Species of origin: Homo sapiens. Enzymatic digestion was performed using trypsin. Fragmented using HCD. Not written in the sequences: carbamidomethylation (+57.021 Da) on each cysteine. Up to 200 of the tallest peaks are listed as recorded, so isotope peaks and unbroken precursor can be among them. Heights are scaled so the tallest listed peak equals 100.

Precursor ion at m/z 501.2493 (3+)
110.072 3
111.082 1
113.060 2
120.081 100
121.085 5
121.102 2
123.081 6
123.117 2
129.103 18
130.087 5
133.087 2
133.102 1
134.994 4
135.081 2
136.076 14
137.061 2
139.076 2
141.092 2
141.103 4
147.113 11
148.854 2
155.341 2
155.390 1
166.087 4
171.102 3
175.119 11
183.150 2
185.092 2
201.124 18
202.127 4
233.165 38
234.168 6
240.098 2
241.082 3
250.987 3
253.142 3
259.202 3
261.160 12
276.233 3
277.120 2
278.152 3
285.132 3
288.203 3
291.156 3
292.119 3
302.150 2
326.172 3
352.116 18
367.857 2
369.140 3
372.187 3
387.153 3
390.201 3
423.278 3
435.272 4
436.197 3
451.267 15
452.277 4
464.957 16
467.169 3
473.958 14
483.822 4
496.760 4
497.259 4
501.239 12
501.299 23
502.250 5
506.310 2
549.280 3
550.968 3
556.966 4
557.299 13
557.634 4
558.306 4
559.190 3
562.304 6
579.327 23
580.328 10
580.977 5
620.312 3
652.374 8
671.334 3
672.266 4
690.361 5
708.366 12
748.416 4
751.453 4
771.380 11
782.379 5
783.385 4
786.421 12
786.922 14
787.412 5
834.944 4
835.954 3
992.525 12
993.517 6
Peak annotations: 175.119 y1 | 288.203 y2 | 451.267 y3 | 579.327 y4 | 708.366 y5 | 261.160 b2 | 390.201 b3 | 562.304 y4-NH3 | 690.361 y5-H2O | 233.165 a2 | 277.120 int. FE | 369.140 int. EEQ-H2O | 387.153 int. EEQ | 120.081 imm(F) | 136.076 imm(Y) | 121.085 imm(F) isotope | 234.168 a2 isotope | 580.328 y4 isotope
Proposed sequence: FIEEQFEQYLR
Match confidence: 99%
Formula: C70H100N16O21 | Theoretical neutral mass: 1500.7249 Da | Precursor error: +0.8 ppm | Backbone bonds with an ion: 7 of 10 | Source protein: Septin-1 (SEPTIN1, Q8WYJ6) | Measured neutral mass: 1500.726 Da